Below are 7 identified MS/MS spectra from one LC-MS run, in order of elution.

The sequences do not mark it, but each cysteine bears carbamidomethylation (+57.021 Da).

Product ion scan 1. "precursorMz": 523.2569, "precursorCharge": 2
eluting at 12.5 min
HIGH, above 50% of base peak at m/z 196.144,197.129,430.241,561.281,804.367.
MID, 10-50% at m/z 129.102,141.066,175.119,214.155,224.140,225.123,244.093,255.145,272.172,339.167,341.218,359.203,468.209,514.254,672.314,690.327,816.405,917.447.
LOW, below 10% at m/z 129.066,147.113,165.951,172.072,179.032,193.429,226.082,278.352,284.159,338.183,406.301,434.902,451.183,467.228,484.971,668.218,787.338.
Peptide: QLNEMASPR
Conf.: 99%
Error: -2.8 ppm | Explained intensity: 66% | Measured neutral mass: 1044.499 Da
Peaks accounted for:
175.119 → y1 +R
272.172 → y2 +P
359.203 → y3 +S
430.241 → y4 +A
561.281 → y5 +M
690.327 → y6 +E
804.367 → y7 +N
917.447 → y8 +L
255.145 → y2-NH3
672.314 → y6-H2O
787.338 → y7-NH3
224.140 → b2-H2O
225.123 → b2-NH3
338.183 → b3-H2O
339.167 → b3-NH3
467.228 → b4-H2O
468.209 → b4-NH3
214.155 → a2
514.254 → p-H2O++
226.082 → internal NE-H2O
244.093 → internal NE

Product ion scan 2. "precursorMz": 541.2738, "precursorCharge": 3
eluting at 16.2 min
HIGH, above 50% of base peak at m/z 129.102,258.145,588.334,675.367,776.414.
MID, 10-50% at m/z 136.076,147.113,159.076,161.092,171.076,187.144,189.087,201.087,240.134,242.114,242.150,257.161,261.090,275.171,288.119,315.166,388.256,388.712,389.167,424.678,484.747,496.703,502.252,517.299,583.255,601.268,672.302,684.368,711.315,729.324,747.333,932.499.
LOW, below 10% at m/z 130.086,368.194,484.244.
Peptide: EKMETAGVTSAEIQK
Conf.: 99%
Error: -2.0 ppm | Explained intensity: 84% | Measured neutral mass: 1620.800 Da
Peaks accounted for:
147.113 → y1 +K
275.171 → y2 +Q
388.256 → y3 +I
517.299 → y4 +E
588.334 → y5 +A
675.367 → y6 +S
776.414 → y7 +T
388.712 → y7++
932.499 → y9 +GV
258.145 → b2 +EK
747.333 → b7
129.102 → y1-H2O
130.086 → y1-NH3
257.161 → y2-H2O
240.134 → b2-H2O
601.268 → b5-H2O
672.302 → b6-H2O
729.324 → b7-H2O
159.076 → internal SA
161.092 → internal TS-CO
171.076 → internal TS-H2O
189.087 → internal TS
201.087 → internal AE
242.150 → internal IQ
261.090 → internal ME
288.119 → internal SAE
389.167 → internal TSAE

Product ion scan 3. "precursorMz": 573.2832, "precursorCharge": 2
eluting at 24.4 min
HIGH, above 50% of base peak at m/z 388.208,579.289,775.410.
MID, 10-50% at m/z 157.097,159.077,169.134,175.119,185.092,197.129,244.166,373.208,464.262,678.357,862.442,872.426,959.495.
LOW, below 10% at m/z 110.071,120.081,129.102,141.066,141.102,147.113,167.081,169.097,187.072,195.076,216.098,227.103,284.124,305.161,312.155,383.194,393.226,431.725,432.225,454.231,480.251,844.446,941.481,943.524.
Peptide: DAPSPVDAAFR
Conf.: 99%
Error: +0.5 ppm | Explained intensity: 88% | Measured neutral mass: 1144.552 Da
Peaks accounted for:
175.119 → y1 +R
393.226 → y3 +AF
464.262 → y4 +A
579.289 → y5 +D
678.357 → y6 +V
775.410 → y7 +P
388.208 → y7++
862.442 → y8 +S
431.725 → y8++
959.495 → y9 +P
480.251 → y9++
187.072 → b2 +DA
284.124 → b3 +P
305.161 → y2-NH3
941.481 → y9-H2O
159.077 → a2
141.102 → internal AP-CO
157.097 → internal PS-CO
167.081 → internal PS-H2O
169.097 → internal AP
169.134 → internal PV-CO
185.092 → internal PS
197.129 → internal PV
312.155 → internal PVD
383.194 → internal PVDA
454.231 → internal PVDAA
120.081 → Imm-F
432.225 → y8++ M+1

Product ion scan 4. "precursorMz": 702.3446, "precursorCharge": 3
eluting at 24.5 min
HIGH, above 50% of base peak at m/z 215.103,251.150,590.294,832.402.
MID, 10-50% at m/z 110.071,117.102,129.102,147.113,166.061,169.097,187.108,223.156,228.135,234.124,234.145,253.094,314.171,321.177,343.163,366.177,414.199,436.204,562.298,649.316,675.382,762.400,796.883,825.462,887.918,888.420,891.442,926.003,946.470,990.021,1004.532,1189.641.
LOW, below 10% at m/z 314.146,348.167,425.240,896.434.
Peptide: VDVQAGGCEGKLELNVDSSK
Conf.: 99%
Error: +0.6 ppm | Explained intensity: 58% | Measured neutral mass: 2104.012 Da
Peaks accounted for:
147.113 → y1 +K
234.145 → y2 +S
321.177 → y3 +S
436.204 → y4 +D
649.316 → y6 +NV
762.400 → y7 +L
891.442 → y8 +E
1004.532 → y9 +L
1189.641 → y11 +GK
796.883 → y15++
832.402 → y16++ +A
896.434 → y17++ +Q
215.103 → b2 +VD
314.171 → b3 +V
129.102 → y1-H2O
887.918 → y17-NH3++
187.108 → a2
228.135 → internal VQ
314.146 → internal QAGG
343.163 → internal DVQ
414.199 → internal DVQA
888.420 → y17-NH3++ M+1

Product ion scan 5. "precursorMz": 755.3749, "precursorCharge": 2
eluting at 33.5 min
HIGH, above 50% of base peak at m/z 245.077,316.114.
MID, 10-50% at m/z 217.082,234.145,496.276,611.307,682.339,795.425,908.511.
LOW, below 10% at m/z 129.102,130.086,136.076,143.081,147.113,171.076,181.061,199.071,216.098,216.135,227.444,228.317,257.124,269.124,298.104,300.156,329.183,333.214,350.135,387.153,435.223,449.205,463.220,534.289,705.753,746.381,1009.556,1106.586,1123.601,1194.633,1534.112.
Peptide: DEAANTLLADYVSK
Conf.: 99%
Error: -0.4 ppm | Explained intensity: 87% | Measured neutral mass: 1508.735 Da
Peaks accounted for:
147.113 → y1 +K
234.145 → y2 +S
333.214 → y3 +V
496.276 → y4 +Y
611.307 → y5 +D
682.339 → y6 +A
795.425 → y7 +L
908.511 → y8 +L
1009.556 → y9 +T
1123.601 → y10 +N
1194.633 → y11 +A
245.077 → b2 +DE
316.114 → b3 +A
387.153 → b4 +A
129.102 → y1-H2O
130.086 → y1-NH3
216.135 → y2-H2O
298.104 → b3-H2O
217.082 → a2
143.081 → internal AA
216.098 → internal NT
257.124 → internal AAN
300.156 → internal LAD
329.183 → internal NTL
350.135 → internal ADY
449.205 → internal ADYV
463.220 → internal LADY
136.076 → Imm-Y

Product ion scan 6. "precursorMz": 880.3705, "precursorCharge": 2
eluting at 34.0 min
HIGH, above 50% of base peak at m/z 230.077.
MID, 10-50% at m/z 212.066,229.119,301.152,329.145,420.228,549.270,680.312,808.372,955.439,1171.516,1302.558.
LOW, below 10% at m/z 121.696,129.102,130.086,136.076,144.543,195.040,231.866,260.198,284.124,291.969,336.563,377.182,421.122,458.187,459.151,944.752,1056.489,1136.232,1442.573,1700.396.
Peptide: DNVEMDTFQMECLK
Conf.: 99%
Error: +0.1 ppm | Explained intensity: 79% | Measured neutral mass: 1758.726 Da
Peaks accounted for:
260.198 → y2 +LK
420.228 → y3 +C
549.270 → y4 +E
680.312 → y5 +M
808.372 → y6 +Q
955.439 → y7 +F
1056.489 → y8 +T
1171.516 → y9 +D
1302.558 → y10 +M
230.077 → b2 +DN
329.145 → b3 +V
458.187 → b4 +E
129.102 → y1-H2O
130.086 → y1-NH3
212.066 → b2-H2O
301.152 → a3
229.119 → internal VE
377.182 → internal TFQ
421.122 → internal MEC

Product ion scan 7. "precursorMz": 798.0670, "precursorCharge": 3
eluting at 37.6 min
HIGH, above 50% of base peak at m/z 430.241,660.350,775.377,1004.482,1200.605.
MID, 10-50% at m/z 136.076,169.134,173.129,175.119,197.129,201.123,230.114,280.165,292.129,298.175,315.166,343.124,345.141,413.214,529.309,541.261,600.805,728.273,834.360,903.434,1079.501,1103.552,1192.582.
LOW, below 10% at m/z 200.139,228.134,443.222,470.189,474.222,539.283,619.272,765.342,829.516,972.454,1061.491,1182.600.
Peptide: LSDSAYQSINIPVTQDMVPSAR
Conf.: 99%
Error: +2.1 ppm | Explained intensity: 93% | Measured neutral mass: 2391.179 Da
Peaks accounted for:
175.119 → y1 +R
430.241 → y4 +PSA
529.309 → y5 +V
660.350 → y6 +M
775.377 → y7 +D
903.434 → y8 +Q
1004.482 → y9 +T
1103.552 → y10 +V
1200.605 → y11 +P
600.805 → y11++
201.123 → b2 +LS
474.222 → b5 +DSA
765.342 → b7 +YQ
1079.501 → b10 +SIN
1192.582 → b11 +I
413.214 → y4-NH3
1182.600 → y11-H2O
619.272 → b6-H2O
834.360 → b8-H2O
1061.491 → b10-H2O
173.129 → a2
169.134 → internal PV-CO
197.129 → internal PV
200.139 → internal IN-CO
228.134 → internal IN
230.114 → internal TQ
280.165 → internal PVT-H2O
292.129 → internal YQ
298.175 → internal PVT
315.166 → internal SIN
345.141 → internal TQD
443.222 → internal QSIN
541.261 → internal PVTQD
136.076 → Imm-Y

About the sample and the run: The digest was prepared with trypsin. Spectrometer: Q Exactive.